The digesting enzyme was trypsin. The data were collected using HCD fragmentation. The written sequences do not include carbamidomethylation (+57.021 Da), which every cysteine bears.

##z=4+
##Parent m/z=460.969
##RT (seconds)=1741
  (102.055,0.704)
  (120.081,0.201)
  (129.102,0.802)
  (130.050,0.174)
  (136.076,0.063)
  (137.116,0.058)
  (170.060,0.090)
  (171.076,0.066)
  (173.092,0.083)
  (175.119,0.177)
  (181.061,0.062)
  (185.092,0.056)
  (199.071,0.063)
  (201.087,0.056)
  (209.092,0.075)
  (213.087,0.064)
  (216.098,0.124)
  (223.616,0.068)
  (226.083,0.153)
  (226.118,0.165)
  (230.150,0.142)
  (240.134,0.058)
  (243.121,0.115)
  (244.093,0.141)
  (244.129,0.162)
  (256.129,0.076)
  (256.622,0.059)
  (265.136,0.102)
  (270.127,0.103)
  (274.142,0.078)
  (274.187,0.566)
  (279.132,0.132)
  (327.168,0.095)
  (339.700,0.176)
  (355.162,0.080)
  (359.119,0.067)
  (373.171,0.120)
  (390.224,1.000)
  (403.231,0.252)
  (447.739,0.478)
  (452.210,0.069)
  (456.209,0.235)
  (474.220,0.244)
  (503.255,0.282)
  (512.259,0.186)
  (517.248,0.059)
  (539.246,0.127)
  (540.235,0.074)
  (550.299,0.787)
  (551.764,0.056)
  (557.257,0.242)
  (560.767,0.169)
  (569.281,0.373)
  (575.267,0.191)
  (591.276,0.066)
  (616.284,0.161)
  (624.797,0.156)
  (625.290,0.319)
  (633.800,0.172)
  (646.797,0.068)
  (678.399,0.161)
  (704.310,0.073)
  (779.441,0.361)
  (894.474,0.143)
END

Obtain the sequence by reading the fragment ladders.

The precursor's neutral mass is 1839.847 Da, given m/z 460.969 and charge 4+.

Beginning at water plus a proton (19.018), read the y ions from the C-terminus:
y1 175.119: +156.101 = R
y2 274.187: +99.068 = V
y3 403.231: +129.044 = E
y4 550.299: +147.068 = F
y5 678.399: +128.100 = K
y6 779.441: +101.042 = T
y7 894.474: +115.033 = a gap consistent with D
From the final y ion to the full peptide (MH+): 946.38 = an unresolved gap

b series, N-terminal residue first, counted from a proton (1.007):
b2 244.129: +243.122 = tentatively D + K, or R + S, order unknown
b3 373.171: +129.042 = E
b4 474.220: +101.049 = T
b5 575.267: +101.047 = T
b6 704.310: +129.043 = E

Across the two ladders, b 704.310 to the complement of y 894.474: 243.08 = tentatively D + Q, or E + N, order unknown

Sequence with mass gaps: [243.122 Da]ETTE[243.08 Da][115.033 Da]TKFEVR.

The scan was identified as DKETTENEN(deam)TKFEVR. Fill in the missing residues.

The gap of 243.122 is DK, calculated 243.122.
The gap of 243.08 is NE, calculated 243.086.
The gap of 115.033 is N(deam), calculated 115.027.
Its calculated mass is 1839.849 Da, and the precursor gives 1839.847.

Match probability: 99%
Fragment matches: 102.055 E immonium, 120.081 F immonium, 175.119 y1, 216.098 int(EN-CO), 226.083 int(EN-H2O), 226.118 b2-H2O, 230.150 int(TK), 244.093 int(EN), 244.129 b2, 274.187 y2, 279.132 b5-H2O++, 339.700 y5++, 355.162 b3-H2O, 359.119 int(NEN(deam)), 373.171 b3, 390.224 y6++, 403.231 y3, 447.739 y7++, 456.209 b4-H2O, 474.220 b4, 503.255 y8-H2O++, 512.259 y8++, 550.299 y4, 557.257 b5-H2O, 560.767 y9-NH3++, 569.281 y9++, 575.267 b5, 624.797 y10-H2O++, 625.290 y10-NH3++, 633.800 y10++, 678.399 y5, 704.310 b6, 779.441 y6, 894.474 y7